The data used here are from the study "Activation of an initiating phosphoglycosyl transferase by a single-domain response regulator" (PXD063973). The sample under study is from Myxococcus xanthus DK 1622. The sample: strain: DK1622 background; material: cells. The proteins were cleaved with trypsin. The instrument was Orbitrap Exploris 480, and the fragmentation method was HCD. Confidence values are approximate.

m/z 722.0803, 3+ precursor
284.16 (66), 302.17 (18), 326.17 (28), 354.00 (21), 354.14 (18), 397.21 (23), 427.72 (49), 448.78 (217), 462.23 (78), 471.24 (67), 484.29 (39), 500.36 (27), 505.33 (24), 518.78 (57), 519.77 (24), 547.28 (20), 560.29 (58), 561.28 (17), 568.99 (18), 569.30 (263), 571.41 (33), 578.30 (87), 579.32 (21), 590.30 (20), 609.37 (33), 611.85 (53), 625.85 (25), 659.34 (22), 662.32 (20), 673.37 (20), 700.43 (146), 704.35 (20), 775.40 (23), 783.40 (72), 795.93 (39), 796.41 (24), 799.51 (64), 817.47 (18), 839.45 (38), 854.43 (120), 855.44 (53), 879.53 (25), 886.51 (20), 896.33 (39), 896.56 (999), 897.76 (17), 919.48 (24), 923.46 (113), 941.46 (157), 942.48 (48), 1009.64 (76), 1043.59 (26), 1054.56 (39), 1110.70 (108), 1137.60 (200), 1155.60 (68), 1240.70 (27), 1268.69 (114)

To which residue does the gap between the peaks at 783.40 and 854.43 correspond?
The gap is 71.03, which matches alanine (A), residue mass 71.04.

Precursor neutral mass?
It comes to 2163.219 Da, via (m/z − 1.00728) × 3.

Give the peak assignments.
284.16 is internal SLT-H2O | 302.17 is internal SLT | 326.17 is internal PVE | 397.21 is internal PVEA | 427.72 is b8++ | 448.78 is y8++ | 462.23 is b9-H2O++ | 471.24 is b9++ | 484.29 is b4 | 500.36 is y4 | 505.33 is y9++ | 518.78 is b10-H2O++ | 569.30 is b11-H2O++ | 578.30 is b11++ | 609.37 is internal PVEAVL | 700.43 is y6 | 783.40 is b7 | 799.51 is y7 | 854.43 is b8 | 879.53 is y8-NH3 | 896.56 is y8 | 923.46 is b9-H2O | 941.46 is b9 | 1009.64 is y9 | 1054.56 is b10 | 1110.70 is y10 | 1137.60 is b11-H2O | 1155.60 is b11 | 1268.69 is b12

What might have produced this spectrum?
VRIDSPDASLTLPVEAVLLR
Reliability: 0.99

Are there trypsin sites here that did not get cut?
1 left uncut: after R2.